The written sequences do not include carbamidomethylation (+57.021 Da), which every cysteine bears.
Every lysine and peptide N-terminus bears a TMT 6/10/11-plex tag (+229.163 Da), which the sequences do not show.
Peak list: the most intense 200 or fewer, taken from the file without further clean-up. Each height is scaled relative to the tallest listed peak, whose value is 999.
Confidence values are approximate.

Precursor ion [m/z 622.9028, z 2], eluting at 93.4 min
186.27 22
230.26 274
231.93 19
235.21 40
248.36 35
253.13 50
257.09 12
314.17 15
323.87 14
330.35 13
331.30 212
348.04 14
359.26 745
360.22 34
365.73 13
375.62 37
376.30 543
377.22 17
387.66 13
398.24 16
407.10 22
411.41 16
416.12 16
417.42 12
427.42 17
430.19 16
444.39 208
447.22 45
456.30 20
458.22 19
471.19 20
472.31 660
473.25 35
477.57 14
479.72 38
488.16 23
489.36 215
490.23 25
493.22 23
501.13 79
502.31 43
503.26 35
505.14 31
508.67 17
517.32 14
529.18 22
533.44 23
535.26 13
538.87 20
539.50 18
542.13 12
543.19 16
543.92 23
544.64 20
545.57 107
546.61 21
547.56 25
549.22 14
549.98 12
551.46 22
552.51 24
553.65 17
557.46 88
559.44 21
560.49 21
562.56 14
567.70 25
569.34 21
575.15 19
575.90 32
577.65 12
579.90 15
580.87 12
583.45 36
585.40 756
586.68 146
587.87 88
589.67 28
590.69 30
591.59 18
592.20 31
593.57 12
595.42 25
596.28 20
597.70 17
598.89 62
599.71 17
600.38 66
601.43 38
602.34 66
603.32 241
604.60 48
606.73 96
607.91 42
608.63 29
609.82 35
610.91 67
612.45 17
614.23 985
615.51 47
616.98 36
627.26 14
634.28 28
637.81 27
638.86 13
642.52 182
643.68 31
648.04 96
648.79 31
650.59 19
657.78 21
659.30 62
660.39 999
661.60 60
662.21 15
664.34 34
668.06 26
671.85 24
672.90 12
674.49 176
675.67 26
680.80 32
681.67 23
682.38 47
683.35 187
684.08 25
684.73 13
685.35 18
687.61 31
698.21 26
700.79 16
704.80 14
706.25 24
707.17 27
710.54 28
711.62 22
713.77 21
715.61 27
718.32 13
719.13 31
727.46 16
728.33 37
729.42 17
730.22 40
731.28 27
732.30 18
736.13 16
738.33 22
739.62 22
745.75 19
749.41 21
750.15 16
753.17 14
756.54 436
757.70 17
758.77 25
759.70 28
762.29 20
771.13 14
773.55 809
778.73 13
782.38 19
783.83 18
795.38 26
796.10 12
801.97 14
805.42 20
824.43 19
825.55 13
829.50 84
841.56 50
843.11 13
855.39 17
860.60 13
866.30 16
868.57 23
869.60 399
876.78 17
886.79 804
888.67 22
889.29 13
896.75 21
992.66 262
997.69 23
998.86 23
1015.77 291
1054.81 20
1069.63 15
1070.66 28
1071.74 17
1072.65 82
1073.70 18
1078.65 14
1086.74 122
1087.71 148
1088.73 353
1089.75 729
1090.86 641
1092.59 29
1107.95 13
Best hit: ELLGNIK
ID confidence: very strong, 99%
Alternatives: n/a
Formula: C51[13C]8H103N11[15N]2O15
Mass error: +0.4 ppm
Explained intensity: 52%
Cleavages seen: 6 of 6
Protein match: Uncharacterized protein (PAPYR_4138, A0ABQ8UKK4)
Protein positions: 452-458
Taxon: Paratrimastix pyriformis
Neutral mass: 1243.791 Da
Residues whose order the peaks leave open: none
Assignments: a1 at 331.30, b1 at 359.26, b1 isotope at 360.22, y1 at 376.30, y1 isotope at 377.22, a2 at 444.39, b2 at 472.31, b2 isotope at 473.25, y2 at 489.36, y2 isotope at 490.23, a3 at 557.46, b3 at 585.40, y3 at 603.32, p-H2O^2 at 614.23, b4 at 642.52, b4 isotope at 643.68, y4 at 660.39, b5 at 756.54, b5 isotope at 757.70, y5 at 773.55, b6 at 869.60, y6 at 886.79

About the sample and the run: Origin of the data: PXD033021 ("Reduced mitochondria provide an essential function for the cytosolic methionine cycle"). Sample origin: Paratrimastix pyriformis. Protease for the digest: trypsin. Tandem mass spectra were obtained on Orbitrap Fusion by means of CID fragmentation. Low-resolution MS/MS; allow 0.5 m/z on fragment masses.